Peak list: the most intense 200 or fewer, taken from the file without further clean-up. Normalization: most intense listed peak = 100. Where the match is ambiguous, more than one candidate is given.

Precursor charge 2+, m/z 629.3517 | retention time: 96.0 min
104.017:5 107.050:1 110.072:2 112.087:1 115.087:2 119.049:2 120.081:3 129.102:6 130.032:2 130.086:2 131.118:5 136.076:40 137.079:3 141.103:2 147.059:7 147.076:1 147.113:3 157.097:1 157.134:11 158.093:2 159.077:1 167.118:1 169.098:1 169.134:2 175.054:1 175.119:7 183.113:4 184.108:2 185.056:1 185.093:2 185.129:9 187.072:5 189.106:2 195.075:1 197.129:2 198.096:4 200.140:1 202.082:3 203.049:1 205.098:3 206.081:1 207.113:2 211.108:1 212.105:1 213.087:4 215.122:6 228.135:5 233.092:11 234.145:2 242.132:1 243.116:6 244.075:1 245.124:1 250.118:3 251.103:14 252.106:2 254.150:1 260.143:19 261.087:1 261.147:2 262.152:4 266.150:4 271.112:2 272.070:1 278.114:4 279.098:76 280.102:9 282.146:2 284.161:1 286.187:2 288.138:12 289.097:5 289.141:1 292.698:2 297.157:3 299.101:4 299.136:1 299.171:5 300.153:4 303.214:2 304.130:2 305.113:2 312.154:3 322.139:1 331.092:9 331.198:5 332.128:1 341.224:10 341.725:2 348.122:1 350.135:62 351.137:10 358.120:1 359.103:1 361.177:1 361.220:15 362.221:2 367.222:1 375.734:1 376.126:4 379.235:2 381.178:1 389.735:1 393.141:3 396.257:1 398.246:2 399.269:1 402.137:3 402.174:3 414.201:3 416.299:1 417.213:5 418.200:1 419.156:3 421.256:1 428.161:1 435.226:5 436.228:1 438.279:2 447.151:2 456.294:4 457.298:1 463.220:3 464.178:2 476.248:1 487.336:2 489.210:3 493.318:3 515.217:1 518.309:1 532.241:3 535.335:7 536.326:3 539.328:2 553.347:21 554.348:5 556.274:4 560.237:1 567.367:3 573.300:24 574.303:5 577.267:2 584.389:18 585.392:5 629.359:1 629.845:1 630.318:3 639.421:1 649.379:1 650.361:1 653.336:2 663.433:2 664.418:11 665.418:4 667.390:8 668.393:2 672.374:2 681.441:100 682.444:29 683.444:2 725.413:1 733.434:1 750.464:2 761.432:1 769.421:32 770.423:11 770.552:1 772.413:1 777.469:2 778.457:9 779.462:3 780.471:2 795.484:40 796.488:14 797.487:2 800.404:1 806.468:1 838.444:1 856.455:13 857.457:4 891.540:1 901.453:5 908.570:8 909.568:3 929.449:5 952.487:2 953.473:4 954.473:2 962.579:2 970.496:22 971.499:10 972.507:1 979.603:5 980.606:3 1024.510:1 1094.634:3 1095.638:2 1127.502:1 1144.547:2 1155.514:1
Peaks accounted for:
ion	m/z
y1 +K	147.113
y2 +R	303.214
y3 +L	416.299
y4 +A	487.336
y5 +P	584.389
y5²⁺	292.698
y6 +P	681.441
y6²⁺	341.224
y7 +N	795.484
y7²⁺	398.246
y8 +L	908.570
y9 +A	979.603
y10 +D	1094.634
b2 +YD	279.098
b3 +A	350.135
b4 +L	463.220
b5 +N	577.267
y1-H2O	129.102
y1-NH3	130.086
y2-NH3	286.187
y3-NH3	399.269
y5-NH3	567.367
y6-NH3	664.418
y7-NH3	778.457
y7-NH3²⁺	389.735
y8-NH3	891.540
y9-NH3	962.579
b2-H2O	261.087
b3-H2O	332.128
b5-NH3	560.237
a2	251.103
a3	322.139
a4	435.226
int(PA-CO)	141.103
int(AL-CO)	157.134
int(DA-CO)	159.077
int(PA)	169.098
int(NP-CO)	184.108
int(AL)	185.129
int(DA)	187.072
int(LN-CO)	200.140
int(NP)	212.105
int(LN)	228.135
int(PPA)	266.150
int(ALN)	299.171
int(PPAL)	379.235
int(DALN)	414.201
int(PPALR)	535.335
imm(R-NH3)	112.087
imm(Y)	136.076
imm(Y) isotope	137.079
a2 isotope	252.106
b2 isotope	280.102
y6²⁺ isotope	341.725
b3 isotope	351.137
a4 isotope	436.228
y5 isotope	585.392
y6-NH3 isotope	665.418
y6 isotope	682.444
y6 2nd isotope	683.444
y7-NH3 isotope	779.462
y7-NH3 2nd isotope	780.471
y7 isotope	796.488
y7 2nd isotope	797.487
y8 isotope	909.568
y9 isotope	980.606
y10 isotope	1095.638
Peptide call: YDALNPPALRK
Confidence: 99%
Mods: none
Chemical formula: C57H92N16O16
Calculated mass: 1256.6877 Da
Precursor error: +0.9 ppm
Explained intensity: 55%
Bonds covered: 10 of 10
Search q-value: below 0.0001
Source protein: ABC transporter, substrate-binding protein, family 7 (L490_4178, A0ABR4RIB3)
Species: Bordetella bronchiseptica
Precursor neutral mass: 1256.689 Da

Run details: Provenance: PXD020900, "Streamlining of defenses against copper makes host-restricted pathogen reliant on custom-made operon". Biological source: Bordetella bronchiseptica. Recorded for this sample: material: cells; medium: Stainer-Scholte medium. enzyme=trypsin. The instrument used was Q Exactive.